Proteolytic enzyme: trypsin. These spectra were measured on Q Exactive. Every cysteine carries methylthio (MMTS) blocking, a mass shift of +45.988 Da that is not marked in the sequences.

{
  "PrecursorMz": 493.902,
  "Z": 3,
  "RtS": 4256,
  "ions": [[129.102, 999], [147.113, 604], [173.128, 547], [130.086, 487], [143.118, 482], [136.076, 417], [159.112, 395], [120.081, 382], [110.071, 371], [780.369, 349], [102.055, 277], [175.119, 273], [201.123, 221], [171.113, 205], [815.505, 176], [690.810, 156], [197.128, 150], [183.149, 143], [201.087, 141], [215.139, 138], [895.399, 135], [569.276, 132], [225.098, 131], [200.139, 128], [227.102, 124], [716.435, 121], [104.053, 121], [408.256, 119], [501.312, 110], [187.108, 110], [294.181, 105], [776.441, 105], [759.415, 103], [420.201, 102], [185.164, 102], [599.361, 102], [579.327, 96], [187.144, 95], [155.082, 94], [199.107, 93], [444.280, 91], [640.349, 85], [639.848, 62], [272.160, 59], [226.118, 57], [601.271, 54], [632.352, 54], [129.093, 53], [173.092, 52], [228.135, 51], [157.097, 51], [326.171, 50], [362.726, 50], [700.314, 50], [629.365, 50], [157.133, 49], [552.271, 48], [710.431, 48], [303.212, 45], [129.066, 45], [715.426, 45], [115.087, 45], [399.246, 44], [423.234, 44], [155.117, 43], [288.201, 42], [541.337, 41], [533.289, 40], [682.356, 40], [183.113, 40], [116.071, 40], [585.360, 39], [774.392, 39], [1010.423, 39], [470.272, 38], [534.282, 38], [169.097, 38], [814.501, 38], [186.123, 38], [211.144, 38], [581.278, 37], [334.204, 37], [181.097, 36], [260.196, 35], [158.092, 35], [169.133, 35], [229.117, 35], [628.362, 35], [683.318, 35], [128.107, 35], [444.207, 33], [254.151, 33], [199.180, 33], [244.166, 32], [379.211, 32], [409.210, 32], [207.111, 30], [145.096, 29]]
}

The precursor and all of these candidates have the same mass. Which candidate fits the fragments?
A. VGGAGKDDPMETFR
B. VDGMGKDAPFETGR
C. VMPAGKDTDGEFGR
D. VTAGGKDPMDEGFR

Choice A, VGGAGKDDPMETFR. Ion types: b and y; matched: 10 for A, 2 for B, 3 for C and 5 for D.

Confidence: very strong, 99%
Marked peaks: 129.102 [a2] | 120.081 [imm F] | 780.369 [y6] | 102.055 [imm E] | 175.119 [y1] | 690.810 [y13^2] | 895.399 [y7] | 104.053 [imm M] | 157.097 [b2] | 552.271 [y4] | 423.234 [y3] | 1010.423 [y8] | 470.272 [b6] | 186.123 [a3] | 158.092 [y1-NH3] | 683.318 [y5]